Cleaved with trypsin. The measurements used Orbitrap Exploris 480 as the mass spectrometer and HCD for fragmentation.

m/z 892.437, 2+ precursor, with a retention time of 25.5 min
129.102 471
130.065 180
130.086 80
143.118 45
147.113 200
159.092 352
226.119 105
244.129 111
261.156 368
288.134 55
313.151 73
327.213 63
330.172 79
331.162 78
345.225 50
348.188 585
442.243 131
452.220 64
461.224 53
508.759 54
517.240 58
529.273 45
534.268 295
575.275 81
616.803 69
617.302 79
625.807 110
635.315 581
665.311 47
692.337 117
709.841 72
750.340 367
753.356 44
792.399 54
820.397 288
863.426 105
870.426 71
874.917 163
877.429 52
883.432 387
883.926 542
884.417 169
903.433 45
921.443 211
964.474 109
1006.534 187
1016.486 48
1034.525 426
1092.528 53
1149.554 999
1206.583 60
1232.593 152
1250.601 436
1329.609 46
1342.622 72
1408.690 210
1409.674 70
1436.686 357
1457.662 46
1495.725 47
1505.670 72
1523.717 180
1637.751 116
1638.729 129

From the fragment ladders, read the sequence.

The neutral mass is 1782.859 Da for the 2+ precursor at m/z 892.437.

Start at 19.018 (water plus a proton) and follow the y series from the C-terminus:
y1 147.113: +128.095 = K
y2 261.156: +114.043 = N
y3 348.188: +87.032 = S
y4 534.268: +186.080 = W
y5 635.315: +101.047 = T
y6 750.340: +115.025 = D
y7 863.426: +113.086 = L/I
y8 964.474: +101.048 = T
y9 1092.528: +128.054 = Q
y11 1342.622: +250.094 = possibly C + F, or S + Y (order not shown)
y12 1457.662: +115.040 = D
MH+ minus the last y ion: 326.20 = an unresolved gap

b ladder as read from the N-terminus, with a proton (1.007) as the base:
b ion 327.213: +326.206 = an unresolved gap
b ion 442.243: +115.030 = D
b ion 529.273: +87.030 = S
b ion 692.337: +163.064 = Y
b ion 820.397: +128.060 = Q
b ion 921.443: +101.046 = T
b ion 1034.525: +113.082 = L/I
b ion 1149.554: +115.029 = D
b ion 1250.601: +101.047 = T
b ion 1436.686: +186.085 = W
b ion 1523.717: +87.031 = S
b ion 1637.751: +114.034 = N
Gap between the last b ion and the whole peptide (MH+, less water): 128.11 = K

The steps fix [326.206 Da]DSYQTLDTWSNK, where a mass stands for residues that they leave open. I and L are not distinguished.

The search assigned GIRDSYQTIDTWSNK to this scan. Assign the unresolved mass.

- GIR: calculated 326.207, observed 326.206
Peptide mass: 1782.854 Da (calculated).

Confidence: 99%
Fragment matches: 147.113 is y1 | 261.156 is y2 | 348.188 is y3 | 534.268 is y4 | 635.315 is y5 | 750.340 is y6 | 863.426 is y7 | 964.474 is y8 | 1092.528 is y9 | 1342.622 is y11 | 1457.662 is y12 | 327.213 is b3 | 442.243 is b4 | 529.273 is b5 | 692.337 is b6 | 820.397 is b7 | 921.443 is b8 | 461.224 is b8²⁺ | 1034.525 is b9 | 1149.554 is b10 | 575.275 is b10²⁺ | 1250.601 is b11 | 625.807 is b11²⁺ | 1436.686 is b12 | 1523.717 is b13 | 1637.751 is b14 | 129.102 is y1-H2O | 130.086 is y1-NH3 | 244.129 is y2-NH3 | 331.162 is y3-NH3 | 517.240 is y4-NH3 | 617.302 is y5-H2O | 903.433 is b8-H2O | 452.220 is b8-H2O²⁺ | 508.759 is b9-H2O²⁺ | 1232.593 is b11-H2O | 616.803 is b11-H2O²⁺ | 709.841 is b12-H2O²⁺ | 753.356 is b13-H2O²⁺ | 143.118 is a2 | 792.399 is a7 | 1006.534 is a9 | 1408.690 is a12 | 1495.725 is a13 | 883.432 is p-H2O²⁺ | 883.926 is p-NH3²⁺ | 288.134 is int. TW | 159.092 is immonium W